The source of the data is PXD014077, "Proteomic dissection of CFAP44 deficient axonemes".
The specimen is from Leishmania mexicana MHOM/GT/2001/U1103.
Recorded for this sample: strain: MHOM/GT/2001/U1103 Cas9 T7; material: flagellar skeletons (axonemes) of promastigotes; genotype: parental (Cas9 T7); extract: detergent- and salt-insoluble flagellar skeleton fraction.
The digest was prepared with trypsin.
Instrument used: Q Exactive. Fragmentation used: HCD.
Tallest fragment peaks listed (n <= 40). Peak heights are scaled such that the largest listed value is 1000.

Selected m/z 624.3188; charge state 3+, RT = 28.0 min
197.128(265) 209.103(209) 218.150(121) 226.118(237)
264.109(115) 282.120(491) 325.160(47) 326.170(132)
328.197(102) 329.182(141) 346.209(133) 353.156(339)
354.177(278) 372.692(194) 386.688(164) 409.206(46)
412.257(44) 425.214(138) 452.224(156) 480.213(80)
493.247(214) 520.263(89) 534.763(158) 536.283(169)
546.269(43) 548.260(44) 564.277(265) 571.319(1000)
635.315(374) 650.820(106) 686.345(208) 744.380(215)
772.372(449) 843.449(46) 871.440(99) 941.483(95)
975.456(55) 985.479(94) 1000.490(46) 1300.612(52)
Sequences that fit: {"[-17.0265]-QITTHAHVNTVDPQQAK": 0.99}
Mods: cyclisation to pyroglutamate on the N-terminus
Molecular formula: C80H127N25O27
Calculated monoisotopic mass: 1869.9333 Da
Bonds covered: 10 of 16
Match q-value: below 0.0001
Measured neutral mass: 1869.935 Da
Order taken from the database: Q1-T3, T4-H5, T10-V11, P13-Q14, A16-K17
Labelled peaks:
197.13,a_2
209.10,internal HA
218.15,y_2
226.12,internal PQ
326.17,b_3
328.20,y_3-H2O
329.18,y_3-NH3
346.21,y_3
354.18,internal PQQ
386.69,b_7 2+
409.21,b_4-H2O
425.21,internal PQQA
452.22,internal HVNT
493.25,b_9 2+
534.76,b_10-H2O 2+
536.28,a_5
546.27,b_5-H2O
564.28,b_5
571.32,y_5
635.32,b_6
650.82,b_12 2+
686.35,y_6
744.38,a_7
772.37,b_7
843.45,a_8
871.44,b_8
985.48,b_9
1000.49,y_9
1300.61,b_12